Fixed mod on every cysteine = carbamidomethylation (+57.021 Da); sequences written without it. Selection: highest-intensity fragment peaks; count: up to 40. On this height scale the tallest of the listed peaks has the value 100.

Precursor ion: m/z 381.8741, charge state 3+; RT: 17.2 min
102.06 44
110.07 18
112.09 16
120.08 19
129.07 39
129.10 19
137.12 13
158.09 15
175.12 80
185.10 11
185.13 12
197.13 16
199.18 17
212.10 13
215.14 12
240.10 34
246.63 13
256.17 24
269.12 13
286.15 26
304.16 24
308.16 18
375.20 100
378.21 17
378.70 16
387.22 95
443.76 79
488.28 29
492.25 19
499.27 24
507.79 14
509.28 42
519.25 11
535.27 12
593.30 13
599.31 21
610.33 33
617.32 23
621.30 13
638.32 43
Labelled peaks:
ion	m/z
y(1)	175.12
y(2)	304.16
y(3)	375.20
y(4)	488.28
y(5)	617.32
y(6)^2	387.22
y(7)^2	443.76
y(8)^2	507.79
y(1)-17	158.09
y(2)-18	286.15
y(5)-18	599.31
y(6)-18^2	378.21
y(6)-17^2	378.70
y(8)-17^2	499.27
b(2)-18	240.10
b(4)-18	509.28
b(5)-18	638.32
a(1)	102.06
internal LA	185.13
imm R-17	112.09
Candidate peptides:
#1 EQIRELAER: 0.99
PTMs: none; Molecular formula: C47H82N16O17; Calculated monoisotopic mass: 1142.6044 Da; Mass error: -3.4 ppm; Bonds covered: 8 of 8; Source protein: TSC22 domain family protein 4 (TSC22D4, Q9Y3Q8); Residues: 346-354; Organism: Homo sapiens; Precursor neutral mass: 1142.600 Da

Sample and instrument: In terms of species, the sample is from Homo sapiens. Digestion: trypsin. Frag. method: HCD.